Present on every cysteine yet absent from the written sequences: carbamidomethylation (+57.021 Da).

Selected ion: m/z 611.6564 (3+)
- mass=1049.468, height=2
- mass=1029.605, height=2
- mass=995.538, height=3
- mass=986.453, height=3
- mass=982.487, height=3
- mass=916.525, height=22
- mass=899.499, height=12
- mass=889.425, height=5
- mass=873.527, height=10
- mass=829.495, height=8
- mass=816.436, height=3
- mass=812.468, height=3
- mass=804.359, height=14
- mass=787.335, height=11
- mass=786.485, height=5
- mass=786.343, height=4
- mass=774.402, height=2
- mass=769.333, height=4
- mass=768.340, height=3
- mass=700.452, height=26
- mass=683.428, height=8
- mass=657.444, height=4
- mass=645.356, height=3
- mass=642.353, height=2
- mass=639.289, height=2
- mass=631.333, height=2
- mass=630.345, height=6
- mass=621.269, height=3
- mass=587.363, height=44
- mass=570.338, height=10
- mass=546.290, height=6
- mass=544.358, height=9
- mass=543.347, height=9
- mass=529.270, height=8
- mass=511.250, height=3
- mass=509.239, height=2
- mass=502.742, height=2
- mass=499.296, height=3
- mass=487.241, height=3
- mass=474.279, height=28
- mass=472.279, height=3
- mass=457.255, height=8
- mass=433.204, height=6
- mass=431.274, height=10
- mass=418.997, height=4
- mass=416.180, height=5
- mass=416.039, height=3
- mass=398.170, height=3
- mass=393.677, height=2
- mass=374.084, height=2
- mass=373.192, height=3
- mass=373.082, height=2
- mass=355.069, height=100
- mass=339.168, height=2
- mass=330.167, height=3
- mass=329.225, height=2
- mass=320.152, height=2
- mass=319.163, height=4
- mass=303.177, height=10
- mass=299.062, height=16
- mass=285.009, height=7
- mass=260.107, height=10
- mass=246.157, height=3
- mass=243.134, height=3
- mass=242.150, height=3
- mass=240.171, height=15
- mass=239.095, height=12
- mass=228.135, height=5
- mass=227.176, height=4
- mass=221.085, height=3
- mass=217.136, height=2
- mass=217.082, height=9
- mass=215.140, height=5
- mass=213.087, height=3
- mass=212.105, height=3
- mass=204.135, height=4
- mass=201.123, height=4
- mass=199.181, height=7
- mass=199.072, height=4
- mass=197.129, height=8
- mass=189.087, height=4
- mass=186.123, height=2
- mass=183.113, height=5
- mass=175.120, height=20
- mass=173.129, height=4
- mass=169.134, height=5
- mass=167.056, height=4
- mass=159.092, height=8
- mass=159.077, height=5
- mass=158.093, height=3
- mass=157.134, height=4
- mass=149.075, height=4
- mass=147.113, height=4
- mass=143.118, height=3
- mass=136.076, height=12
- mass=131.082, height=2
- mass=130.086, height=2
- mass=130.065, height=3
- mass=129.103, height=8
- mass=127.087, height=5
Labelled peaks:
y1+	175.120
y2+	303.177
y3+	474.279
y4+	587.363
y5+	700.452
y6+	829.495
y7+	916.525
y8+	1029.605
b2+	260.107
b3+	373.192
b4+	487.241
b7+	804.359
y1-NH3+	158.093
y3-NH3+	457.255
y4-NH3+	570.338
y5-NH3+	683.428
y6-NH3+	812.468
y7-NH3+	899.499
b7-H2O+	786.343
b7-NH3+	787.335
int EIS	330.167
Top hit: MQLNSTEISELIK[Carbamyl]QR
P(correct): 0.90
Mods: carbamylation on K13
Bonds covered: 11 of 14
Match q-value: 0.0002
Precursor neutral mass: 1831.947 Da
Order not shown by the fragments: M1-Q2, S5-E7

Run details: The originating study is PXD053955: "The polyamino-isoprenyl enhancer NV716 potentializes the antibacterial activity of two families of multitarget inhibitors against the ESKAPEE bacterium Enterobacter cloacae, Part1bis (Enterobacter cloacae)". Sample: Enterobacter cloacae. Experimental condition: strain: ATCC 23355; material: cell lysate; extract: streptavidin enrichment of click-labelled proteins. The digestion used trypsin. Instrument | Q Exactive Plus. Fragment m/z values are singly charged equivalents where a charge could be assigned, and as recorded otherwise.